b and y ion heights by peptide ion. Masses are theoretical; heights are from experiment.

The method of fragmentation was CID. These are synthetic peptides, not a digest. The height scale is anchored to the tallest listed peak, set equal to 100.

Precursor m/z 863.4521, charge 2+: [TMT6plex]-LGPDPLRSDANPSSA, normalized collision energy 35
(343.254, 6%) "b1"
(361.172, 3%) "y4"
(400.276, 4%) "b2"
(497.328, 1%) "b3"
(590.830, 14%) "b9^2"
(612.355, 100%) "b4"
(626.348, 2%) "b10^2"
(683.370, 16%) "b11^2"
(731.896, 4%) "b12^2"
(775.412, 13%) "b13^2"
(818.928, 19%) "b14^2"
(822.492, 2%) "b6"
(904.412, 1%) "y9"
(978.593, 1%) "b7"
(1114.549, 100%) "y11"
(1180.652, 4%) "b9"
(1251.689, 2%) "b10"
(1326.628, 3%) "y13"
(1365.732, 8%) "b11"
(1383.650, 7%) "y14"

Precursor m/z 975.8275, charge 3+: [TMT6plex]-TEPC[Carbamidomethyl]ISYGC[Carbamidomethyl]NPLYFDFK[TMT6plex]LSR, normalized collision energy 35
(331.218, 3%) "b1"
(375.235, 1%) "y3"
(440.284, 41%) "y5^2"
(460.260, 21%) "b2"
(497.798, 2%) "y6^2"
(557.313, 2%) "b3"
(571.332, 3%) "y7^2"
(652.864, 6%) "y8^2"
(709.406, 2%) "y9^2"
(717.344, 11%) "b4"
(732.493, 6%) "y4"
(757.932, 22%) "y10^2"
(814.954, 6%) "y11^2"
(830.428, 17%) "b5"
(879.561, 19%) "y5"
(894.969, 4%) "y12^2"
(917.460, 13%) "b6"
(923.480, 11%) "y13^2"
(994.588, 8%) "y6"
(1005.011, 7%) "y14^2"
(1048.527, 15%) "y15^2"
(1080.523, 11%) "b7"
(1105.069, 8%) "y16^2"
(1137.545, 9%) "b8"
(1141.657, 21%) "y7"
(1185.085, 5%) "y17^2"
(1233.611, 100%) "y18^2"
(1276.124, 4%) "b17^2"
(1297.575, 11%) "b9"
(1298.132, 10%) "y19^2"
(1304.720, 21%) "y8"
(1332.666, 7%) "b18^2"
(1376.182, 23%) "b19^2"
(1411.618, 20%) "b10"
(1417.804, 4%) "y9"
(1514.857, 17%) "y10"
(1621.755, 3%) "b12"
(1628.900, 3%) "y11"
(1784.818, 1%) "b13"
(1788.930, 1%) "y12"
(1845.952, 4%) "y13"
(1931.887, 1%) "b14"

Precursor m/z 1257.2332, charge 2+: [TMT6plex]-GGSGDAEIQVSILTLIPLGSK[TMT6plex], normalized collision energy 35
(376.276, 3%) "y1"
(431.245, 3%) "b3"
(463.308, 1%) "y2"
(520.329, 11%) "y3"
(603.294, 40%) "b5"
(633.413, 7%) "y4"
(674.331, 9%) "b6"
(730.466, 100%) "y5"
(799.508, 1%) "y13^2"
(803.373, 26%) "b7"
(843.550, 19%) "y6"
(916.457, 29%) "b8"
(956.634, 8%) "y7"
(1013.604, 6%) "y17^2"
(1044.516, 25%) "b9"
(1057.682, 20%) "y8"
(1085.630, 8%) "y19^2"
(1143.584, 26%) "b10"
(1170.766, 29%) "y9"
(1230.616, 27%) "b11"
(1283.850, 2%) "y10"
(1343.700, 13%) "b12"
(1370.882, 20%) "y11"
(1456.785, 14%) "b13"
(1469.950, 15%) "y12"
(1557.832, 8%) "b14"
(1598.009, 22%) "y13"
(1670.916, 14%) "b15"
(1711.093, 8%) "y14"
(1784.000, 60%) "b16"
(1840.136, 5%) "y15"
(1881.053, 3%) "b17"
(1911.173, 4%) "y16"
(1994.137, 2%) "b18"

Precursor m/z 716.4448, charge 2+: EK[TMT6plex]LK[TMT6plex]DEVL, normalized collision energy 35
(231.170, 1%) "y2"
(360.213, 2%) "y3"
(416.753, 14%) "y5^2"
(487.308, 2%) "b2"
(600.392, 2%) "b3"
(601.363, 46%) "b6^2"
(650.897, 100%) "b7^2"
(651.924, 24%) "y7^2"
(832.498, 13%) "y5"
(945.582, 13%) "y6"
(1072.677, 1%) "b5"

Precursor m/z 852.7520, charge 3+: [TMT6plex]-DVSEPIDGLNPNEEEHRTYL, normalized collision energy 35
(345.197, 41%) "b1"
(444.266, 3%) "b2"
(474.233, 3%) "y7^2"
(531.298, 9%) "b3"
(538.754, 3%) "y8^2"
(552.314, 12%) "y4"
(595.775, 6%) "y9^2"
(644.302, 66%) "y10^2"
(660.340, 50%) "b4"
(689.373, 22%) "y5"
(701.323, 19%) "y11^2"
(757.393, 19%) "b5"
(786.376, 100%) "y13^2"
(818.416, 50%) "y6"
(870.477, 22%) "b6"
(900.432, 9%) "y15^2"
(947.458, 16%) "y7"
(948.958, 16%) "y16^2"
(985.504, 50%) "b7"
(1002.971, 22%) "b16^2"
(1013.479, 12%) "y17^2"
(1042.525, 25%) "b8"
(1056.995, 19%) "y18^2"
(1076.501, 16%) "y8"
(1081.022, 12%) "b17^2"
(1106.529, 37%) "y19^2"
(1131.545, 6%) "b18^2"
(1155.609, 31%) "b9"
(1190.544, 16%) "y9"
(1269.652, 31%) "b10"
(1287.596, 44%) "y10"
(1401.639, 12%) "y11"

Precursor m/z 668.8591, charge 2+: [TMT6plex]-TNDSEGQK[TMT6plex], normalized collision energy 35
(331.218, 6%) "b1"
(376.276, 11%) "y1"
(445.261, 5%) "b2"
(446.732, 2%) "y6^2"
(504.334, 3%) "y2"
(560.288, 100%) "b3"
(561.356, 45%) "y3"
(647.320, 21%) "b4"
(690.398, 6%) "y4"
(776.362, 25%) "b5"
(777.430, 98%) "y5"
(833.384, 3%) "b6"
(892.457, 7%) "y6"
(961.442, 9%) "b7"
(1006.500, 12%) "y7"

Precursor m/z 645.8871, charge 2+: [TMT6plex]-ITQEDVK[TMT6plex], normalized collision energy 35
(343.254, 22%) "b1"
(376.276, 21%) "y1"
(444.302, 8%) "b2"
(474.764, 5%) "y6^2"
(475.344, 100%) "y2"
(572.361, 11%) "b3"
(590.371, 17%) "y3"
(701.403, 16%) "b4"
(719.414, 18%) "y4"
(816.430, 100%) "b5"
(847.472, 9%) "y5"
(915.498, 12%) "b6"
(948.520, 50%) "y6"

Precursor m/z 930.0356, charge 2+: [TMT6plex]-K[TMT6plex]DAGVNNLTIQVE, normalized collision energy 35
(375.187, 1%) "y3"
(522.316, 1%) "b6^2"
(579.338, 9%) "b7^2"
(587.428, 1%) "b1"
(635.880, 17%) "b8^2"
(686.403, 17%) "b9^2"
(702.455, 11%) "b2"
(742.945, 25%) "b10^2"
(773.492, 1%) "b3"
(806.975, 100%) "b11^2"
(830.514, 3%) "b4"
(856.509, 61%) "b12^2"
(1043.625, 2%) "b6"
(1157.668, 4%) "b7"
(1270.752, 7%) "b8"
(1371.800, 5%) "b9"
(1484.884, 7%) "b10"